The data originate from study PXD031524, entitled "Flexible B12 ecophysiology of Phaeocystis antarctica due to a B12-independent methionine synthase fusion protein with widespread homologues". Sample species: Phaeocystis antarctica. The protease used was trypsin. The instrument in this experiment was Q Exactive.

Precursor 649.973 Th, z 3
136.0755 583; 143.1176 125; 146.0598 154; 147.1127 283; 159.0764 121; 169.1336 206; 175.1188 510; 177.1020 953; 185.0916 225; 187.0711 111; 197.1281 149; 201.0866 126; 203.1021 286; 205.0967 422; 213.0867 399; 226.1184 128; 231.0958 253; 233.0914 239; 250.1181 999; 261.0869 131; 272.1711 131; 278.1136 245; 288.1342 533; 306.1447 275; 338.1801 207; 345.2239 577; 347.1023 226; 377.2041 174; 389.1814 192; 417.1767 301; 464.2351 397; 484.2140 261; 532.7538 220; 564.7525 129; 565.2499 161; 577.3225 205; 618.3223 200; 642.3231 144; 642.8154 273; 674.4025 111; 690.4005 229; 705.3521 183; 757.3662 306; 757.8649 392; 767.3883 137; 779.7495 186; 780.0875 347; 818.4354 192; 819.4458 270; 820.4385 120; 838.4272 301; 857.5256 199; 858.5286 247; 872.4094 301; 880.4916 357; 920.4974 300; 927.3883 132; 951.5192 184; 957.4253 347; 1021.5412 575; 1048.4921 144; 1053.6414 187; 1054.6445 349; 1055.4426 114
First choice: GFTEPDPRDDLSGTDVAR, 0.99
Modified residues: none
Chemical formula: C81H126N24O32
Bond coverage: 9 of 17
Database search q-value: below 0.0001
Measured neutral mass: 1946.897 Da
Ions assigned:
mz,ion
175.1188,y(1) +R
345.2239,y(3) +VA
618.3223,y(6) +GTD
705.3521,y(7) +S
818.4354,y(8) +L
1048.4921,y(10) +DD
757.3662,y(14)++
872.4094,y(16)++ +TE
205.0967,b(2) +GF
306.1447,b(3) +T
642.3231,y(12)-H2O++
642.8154,y(12)-NH3++
288.1342,b(3)-H2O
417.1767,b(4)-H2O
177.1020,a(2)
484.2140,int(DPRD)
757.8649,y(14)++ M+1